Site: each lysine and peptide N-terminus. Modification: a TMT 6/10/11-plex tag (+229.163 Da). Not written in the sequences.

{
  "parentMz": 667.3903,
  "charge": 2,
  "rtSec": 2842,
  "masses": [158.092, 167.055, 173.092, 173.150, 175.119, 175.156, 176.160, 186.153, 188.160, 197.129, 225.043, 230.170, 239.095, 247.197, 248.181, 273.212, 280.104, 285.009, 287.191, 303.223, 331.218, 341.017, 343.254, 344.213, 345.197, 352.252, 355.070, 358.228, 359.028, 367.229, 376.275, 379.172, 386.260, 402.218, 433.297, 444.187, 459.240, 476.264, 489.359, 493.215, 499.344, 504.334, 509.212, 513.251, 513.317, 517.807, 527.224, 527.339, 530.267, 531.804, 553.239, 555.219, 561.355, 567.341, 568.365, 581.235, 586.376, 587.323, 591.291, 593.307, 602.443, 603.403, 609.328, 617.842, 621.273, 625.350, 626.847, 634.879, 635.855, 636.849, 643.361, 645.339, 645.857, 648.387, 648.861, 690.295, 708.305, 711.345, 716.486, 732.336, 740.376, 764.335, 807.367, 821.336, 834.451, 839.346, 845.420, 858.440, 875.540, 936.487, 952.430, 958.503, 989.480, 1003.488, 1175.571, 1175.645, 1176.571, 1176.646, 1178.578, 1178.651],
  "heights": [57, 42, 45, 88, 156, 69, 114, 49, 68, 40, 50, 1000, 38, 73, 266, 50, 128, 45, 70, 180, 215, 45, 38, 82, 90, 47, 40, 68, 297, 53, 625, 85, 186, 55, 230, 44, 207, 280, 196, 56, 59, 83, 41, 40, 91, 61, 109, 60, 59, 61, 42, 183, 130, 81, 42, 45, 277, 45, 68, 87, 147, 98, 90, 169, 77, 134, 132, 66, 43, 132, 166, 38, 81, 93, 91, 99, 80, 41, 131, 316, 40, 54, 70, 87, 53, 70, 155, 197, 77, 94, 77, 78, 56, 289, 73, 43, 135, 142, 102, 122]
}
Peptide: NDASDLIK (near certain)
Chemical formula: C52[13C]8H102N12[15N]2O19 | Calculated mass: 1332.7655 Da | Precursor mass error: +0.4 ppm | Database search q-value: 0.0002 | Source protein: Tetraspanin (Tsp29Fa, Q9VLH1) | Position in protein: 110-117 | Species: Drosophila melanogaster | Measured neutral mass: 1332.766 Da | Residues whose order the peaks leave open: A3-D5
Labelled peaks:
230.170: intact tag
376.275: y1
732.336: b5
459.240: b2
489.359: y2
845.420: b6
602.443: y3
344.213: b1
958.503: b7
875.540: y6
513.251: b3-NH3
Another precursor seems to contribute: TPVSEDMLGR [z=2] - y1 175.119, y4 476.264, b3 527.339, y5 591.291, y7 807.367, b6 858.440, b7 989.480, y9 1003.488

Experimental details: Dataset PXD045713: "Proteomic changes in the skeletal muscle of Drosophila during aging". Source species: Drosophila melanogaster. Proteins were cut into peptides with trypsin. Tandem mass spectra were obtained on Orbitrap Fusion by means of HCD fragmentation.